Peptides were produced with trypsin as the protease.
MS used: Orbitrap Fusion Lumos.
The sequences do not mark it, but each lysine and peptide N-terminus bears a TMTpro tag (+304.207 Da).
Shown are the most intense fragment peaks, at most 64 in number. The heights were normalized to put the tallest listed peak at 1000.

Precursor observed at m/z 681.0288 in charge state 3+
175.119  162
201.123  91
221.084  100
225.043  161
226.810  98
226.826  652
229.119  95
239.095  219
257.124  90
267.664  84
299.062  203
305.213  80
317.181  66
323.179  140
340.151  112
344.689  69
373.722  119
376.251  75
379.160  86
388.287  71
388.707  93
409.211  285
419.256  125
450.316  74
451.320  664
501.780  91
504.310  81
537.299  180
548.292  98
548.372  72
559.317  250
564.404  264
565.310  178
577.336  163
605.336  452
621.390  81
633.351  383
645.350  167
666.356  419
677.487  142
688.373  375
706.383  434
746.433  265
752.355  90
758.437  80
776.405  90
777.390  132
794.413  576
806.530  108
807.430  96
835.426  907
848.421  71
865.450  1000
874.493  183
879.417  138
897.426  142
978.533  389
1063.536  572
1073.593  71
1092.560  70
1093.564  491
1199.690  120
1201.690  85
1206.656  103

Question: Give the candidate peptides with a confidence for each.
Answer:
1) GGWTELDLAQTNYLR (secure, 99%)

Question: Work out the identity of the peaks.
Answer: y1 175.119, LD-28 internal 201.123, LD internal 229.119, cleaved tag 305.213, TNY internal 379.160, y6-18^2 388.707, b2 419.256, y4 565.310, a3 577.336, b3 605.336, y5 666.356, b4-18 688.373, b4 706.383, y6-18 776.405, y6-17 777.390, y6 794.413, a5 807.430, b5 835.426, y7-17 848.421, y7 865.450, y8 978.533, b7 1063.536, y9 1093.564, y10 1206.656
Probable second peptide in the scan: AQEIQQAYELIK [z=3] - y1 451.320, b2 504.310, y2 564.404, b3 633.351, y3 677.487, b4 746.433, y4 806.530, b5 874.493, b7 1073.593